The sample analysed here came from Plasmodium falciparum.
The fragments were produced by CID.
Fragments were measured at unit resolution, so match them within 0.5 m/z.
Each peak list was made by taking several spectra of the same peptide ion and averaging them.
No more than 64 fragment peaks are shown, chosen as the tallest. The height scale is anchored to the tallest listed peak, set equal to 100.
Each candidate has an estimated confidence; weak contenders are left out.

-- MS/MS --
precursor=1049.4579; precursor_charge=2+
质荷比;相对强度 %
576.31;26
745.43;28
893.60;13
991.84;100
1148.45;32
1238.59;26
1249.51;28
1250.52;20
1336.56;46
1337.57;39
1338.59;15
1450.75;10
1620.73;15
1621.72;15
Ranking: {"NYSLGNLSTGTTSQGSTS[Phospho]SR": "15%", "NYSLGNLSTGTTSQGSTSS[Phospho]R": "15%", "NYSLGNLSTGTTSQGS[Phospho]TSSR": "15%", "NYSLGNLSTGTTS[Phospho]QGSTSSR": "15%", "none of these": "40%"}
The fragments leave the site open.
Fragment annotation (first sequence):
576.31  y6-H3PO4
745.43  b7-NH3
1148.45  y11
1238.59  y13-H3PO4
1249.51  y12
1250.52  y12 iso1
1336.56  y13
1337.57  y13 iso1
1620.73  y16
1621.72  y16 iso1